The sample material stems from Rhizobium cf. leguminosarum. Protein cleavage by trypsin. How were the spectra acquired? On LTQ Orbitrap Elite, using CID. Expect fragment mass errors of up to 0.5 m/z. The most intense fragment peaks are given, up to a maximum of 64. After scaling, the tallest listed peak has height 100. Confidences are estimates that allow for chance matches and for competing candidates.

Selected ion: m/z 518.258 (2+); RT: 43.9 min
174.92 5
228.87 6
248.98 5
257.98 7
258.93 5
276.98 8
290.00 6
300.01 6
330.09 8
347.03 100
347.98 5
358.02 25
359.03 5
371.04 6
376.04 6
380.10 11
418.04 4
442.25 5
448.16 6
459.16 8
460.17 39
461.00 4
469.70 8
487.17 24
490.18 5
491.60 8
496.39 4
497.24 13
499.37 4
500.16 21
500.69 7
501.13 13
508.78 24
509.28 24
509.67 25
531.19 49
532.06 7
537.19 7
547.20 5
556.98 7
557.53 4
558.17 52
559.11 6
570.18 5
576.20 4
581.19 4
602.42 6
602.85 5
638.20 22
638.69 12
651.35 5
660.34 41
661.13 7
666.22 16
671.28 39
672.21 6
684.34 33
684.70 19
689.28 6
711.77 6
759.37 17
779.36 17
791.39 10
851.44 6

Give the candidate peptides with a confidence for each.
* EFVEALGDR - very high

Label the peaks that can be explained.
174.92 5 y(1)
228.87 6 unknown
248.98 5 a(2)
257.98 7 unknown
258.93 5 unknown
276.98 8 b(2)
290.00 6 y(2)
300.01 6 unknown
330.09 8 y(3)-NH3
347.03 100 y(3)
347.98 5 unknown
358.02 25 b(3)-H2O
359.03 5 b(3)-H2O M+1
371.04 6 unknown
376.04 6 b(3)
380.10 11 y(7)++
418.04 4 unknown
442.25 5 y(4)-H2O
448.16 6 unknown
459.16 8 unknown
460.17 39 y(4)
461.00 4 y(4) M+1
469.70 8 unknown
487.17 24 b(4)-H2O
490.18 5 unknown
491.60 8 unknown
496.39 4 unknown
497.24 13 unknown
499.37 4 unknown
500.16 21 unknown
500.69 7 unknown
501.13 13 unknown
508.78 24 unknown
509.28 24 prec-H2O++
509.67 25 unknown
531.19 49 y(5)
532.06 7 y(5) M+1
537.19 7 unknown
547.20 5 unknown
556.98 7 unknown
557.53 4 unknown
558.17 52 b(5)-H2O
559.11 6 b(5)-H2O M+1
570.18 5 unknown
576.20 4 b(5)
581.19 4 unknown
602.42 6 unknown
602.85 5 unknown
638.20 22 unknown
638.69 12 unknown
651.35 5 unknown
660.34 41 y(6)
661.13 7 unknown
666.22 16 unknown
671.28 39 b(6)-H2O
672.21 6 b(6)-H2O M+1
684.34 33 unknown
684.70 19 unknown
689.28 6 b(6)
711.77 6 unknown
759.37 17 y(7)
779.36 17 unknown
791.39 10 unknown
851.44 6 unknown

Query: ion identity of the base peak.
m/z 347.03 corresponds to y(3), i.e. the last 3 residues (GDR), charge 1+.